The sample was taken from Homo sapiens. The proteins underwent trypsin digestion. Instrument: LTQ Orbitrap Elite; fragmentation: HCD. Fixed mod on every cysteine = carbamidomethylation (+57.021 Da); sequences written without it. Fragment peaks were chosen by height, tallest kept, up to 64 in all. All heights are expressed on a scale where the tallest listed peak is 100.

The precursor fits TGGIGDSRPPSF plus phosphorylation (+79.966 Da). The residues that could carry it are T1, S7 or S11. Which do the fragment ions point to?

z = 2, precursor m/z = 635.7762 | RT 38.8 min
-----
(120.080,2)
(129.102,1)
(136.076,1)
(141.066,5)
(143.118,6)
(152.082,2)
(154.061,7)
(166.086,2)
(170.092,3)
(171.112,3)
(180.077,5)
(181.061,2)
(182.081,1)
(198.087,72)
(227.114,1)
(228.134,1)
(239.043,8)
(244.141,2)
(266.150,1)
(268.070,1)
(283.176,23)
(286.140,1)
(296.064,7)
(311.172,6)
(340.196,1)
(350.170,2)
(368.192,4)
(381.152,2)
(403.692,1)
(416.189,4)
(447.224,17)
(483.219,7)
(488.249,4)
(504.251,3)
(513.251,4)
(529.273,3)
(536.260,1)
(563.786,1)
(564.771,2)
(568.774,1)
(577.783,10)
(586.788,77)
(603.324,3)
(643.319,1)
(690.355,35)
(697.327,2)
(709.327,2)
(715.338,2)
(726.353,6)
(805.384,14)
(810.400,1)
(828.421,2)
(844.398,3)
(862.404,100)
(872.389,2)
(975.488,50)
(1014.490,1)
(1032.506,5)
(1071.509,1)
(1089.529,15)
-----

The site turns out to be T1: T(ph)GGIGDSRPPSF. The fragment evidence, y6 at 690.355, y8 at 862.404 and y9 at 975.488, agrees with T1 but not with S7. The ions y6 at 690.355, y8 at 862.404 and y9 at 975.488 fit T1 and not S11.

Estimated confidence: very strong
Ions assigned:
166.086 y1
350.170 y3
447.224 y4
603.324 y5
690.355 y6
805.384 y7
862.404 y8
975.488 y9
488.249 y9++
1032.506 y10
1089.529 y11
239.043 b2
296.064 b3
844.398 y8-H2O
1014.490 y10-H2O
536.260 y11-H2O++
141.066 b2-H3PO4
198.087 b3-H3PO4
311.172 b4-H3PO4
368.192 b5-H3PO4
483.219 b6-H3PO4
726.353 b8-H3PO4
504.251 b11-H3PO4++
268.070 a3
586.788 precursor-H3PO4++
143.118 internal GI-CO
171.112 internal GI
228.134 internal GGI
244.141 internal SR
286.140 internal IGD
416.189 internal GDSR
120.080 imm F